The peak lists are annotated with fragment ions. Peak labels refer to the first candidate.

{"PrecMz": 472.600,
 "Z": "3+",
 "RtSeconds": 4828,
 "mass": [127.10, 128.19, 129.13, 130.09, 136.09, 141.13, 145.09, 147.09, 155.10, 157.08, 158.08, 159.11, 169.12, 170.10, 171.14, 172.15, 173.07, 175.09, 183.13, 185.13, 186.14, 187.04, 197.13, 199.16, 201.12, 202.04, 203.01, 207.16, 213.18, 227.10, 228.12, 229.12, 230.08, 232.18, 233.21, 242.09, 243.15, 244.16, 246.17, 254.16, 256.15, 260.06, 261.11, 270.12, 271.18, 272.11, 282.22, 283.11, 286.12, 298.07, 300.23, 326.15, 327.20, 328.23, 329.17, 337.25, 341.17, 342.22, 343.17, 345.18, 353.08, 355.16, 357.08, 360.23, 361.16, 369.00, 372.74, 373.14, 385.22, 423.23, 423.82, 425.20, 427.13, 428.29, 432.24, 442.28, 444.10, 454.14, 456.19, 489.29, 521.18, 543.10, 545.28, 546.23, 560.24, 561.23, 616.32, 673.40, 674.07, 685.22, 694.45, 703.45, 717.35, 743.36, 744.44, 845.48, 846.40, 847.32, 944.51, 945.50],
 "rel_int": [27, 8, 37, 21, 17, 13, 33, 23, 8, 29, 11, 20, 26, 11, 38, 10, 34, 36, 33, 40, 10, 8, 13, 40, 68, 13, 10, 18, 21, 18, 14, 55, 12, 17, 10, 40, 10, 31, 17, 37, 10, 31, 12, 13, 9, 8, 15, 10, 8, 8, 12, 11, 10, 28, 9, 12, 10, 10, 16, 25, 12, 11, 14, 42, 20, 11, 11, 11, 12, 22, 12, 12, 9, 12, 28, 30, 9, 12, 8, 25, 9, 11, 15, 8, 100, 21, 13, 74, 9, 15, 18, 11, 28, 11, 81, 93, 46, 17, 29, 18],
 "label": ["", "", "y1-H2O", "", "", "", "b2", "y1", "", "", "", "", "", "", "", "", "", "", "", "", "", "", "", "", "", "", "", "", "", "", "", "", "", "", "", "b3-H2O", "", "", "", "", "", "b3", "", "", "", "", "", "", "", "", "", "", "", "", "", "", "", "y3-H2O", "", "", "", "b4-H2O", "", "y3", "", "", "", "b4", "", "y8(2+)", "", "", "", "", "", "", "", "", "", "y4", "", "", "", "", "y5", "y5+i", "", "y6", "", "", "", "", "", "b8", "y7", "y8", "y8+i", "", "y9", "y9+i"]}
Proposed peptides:
1. GSDLVVTAIAEGRK (prob. 99%)
Elemental formula: C60H106N18O21 | Theoretical neutral mass: 1414.7780 Da | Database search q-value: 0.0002 | From protein: Glutamate synthase [NADPH] small chain (gltD, P09832) | Measured neutral mass: 1414.778 Da

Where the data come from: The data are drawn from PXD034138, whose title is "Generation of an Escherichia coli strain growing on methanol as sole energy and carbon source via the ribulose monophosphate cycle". This sample is of Escherichia coli origin. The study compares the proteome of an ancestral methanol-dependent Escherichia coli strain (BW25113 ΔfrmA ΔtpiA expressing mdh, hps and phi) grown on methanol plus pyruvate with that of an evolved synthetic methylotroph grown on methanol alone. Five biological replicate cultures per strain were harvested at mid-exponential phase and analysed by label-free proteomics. Sample details: material: cells. Protease used: trypsin. MS instrument: Orbitrap Fusion Lumos. Fragments were measured at unit resolution, so match them within 0.5 m/z.